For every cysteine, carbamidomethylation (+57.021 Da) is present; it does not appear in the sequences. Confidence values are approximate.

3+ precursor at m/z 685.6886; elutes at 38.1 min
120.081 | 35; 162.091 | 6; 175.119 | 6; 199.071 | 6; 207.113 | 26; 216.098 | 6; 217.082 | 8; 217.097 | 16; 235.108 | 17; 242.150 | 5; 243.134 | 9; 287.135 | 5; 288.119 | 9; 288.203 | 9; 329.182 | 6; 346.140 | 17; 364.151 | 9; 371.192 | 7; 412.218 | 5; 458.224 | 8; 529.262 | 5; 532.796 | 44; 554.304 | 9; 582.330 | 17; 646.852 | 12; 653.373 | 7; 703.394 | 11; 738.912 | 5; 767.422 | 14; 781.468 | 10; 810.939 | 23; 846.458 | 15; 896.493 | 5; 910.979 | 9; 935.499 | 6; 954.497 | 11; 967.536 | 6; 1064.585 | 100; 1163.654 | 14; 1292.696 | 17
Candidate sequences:
1. FSEASGAIEVPADKVHELR - 0.99
PTMs: none | Chemical formula: C90H143N25O30 | Calculated monoisotopic mass: 2054.0433 Da | Intensity explained: 96% | Cleavages seen: 17 of 18 | Source protein: Flagellar M-ring protein (fliF, P25798) | Taxon: Escherichia coli | Observed mass: 2054.044 Da | Residues the ladder does not order: H16-E17
What each peak is: imm(F) at 120.081, y1+ at 175.119, int(SE-H2O) at 199.071, a2+ at 207.113, int(ASG) at 216.098, int(SE) at 217.082, b2-H2O+ at 217.097, b2+ at 235.108, int(GAI) at 242.150, int(IE) at 243.134, int(ASGA) at 287.135, int(SEA) at 288.119, y2+ at 288.203, int(SGAI) at 329.182, b3-H2O+ at 346.140, b3+ at 364.151, int(GAIE) at 371.192, int(PADK) at 412.218, y9++ at 532.796, y4+ at 554.304, y10++ at 582.330, y11++ at 646.852, y5+ at 653.373, y12++ at 703.394, y13++ at 738.912, y14++ at 767.422, y6+ at 781.468, y15++ at 810.939, y16++ at 846.458, y7+ at 896.493, y17++ at 910.979, y18++ at 954.497, y8+ at 967.536, y9+ at 1064.585, y10+ at 1163.654, y11+ at 1292.696

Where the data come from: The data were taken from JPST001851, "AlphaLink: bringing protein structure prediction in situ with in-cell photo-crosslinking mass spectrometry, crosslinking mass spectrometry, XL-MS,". Origin (species): Escherichia coli. Photo-leucine labelled E. coli UV-crosslinked in cells; membrane enrichment, SDS-PAGE in-gel trypsin digestion, SCX then SEC fractionation; C18 nanoLC on Orbitrap Fusion Lumos, DDA, decision-tree HCD, Orbitrap MS2. Digestion of the proteins employed trypsin. The mass spectrometer was Orbitrap Fusion Lumos.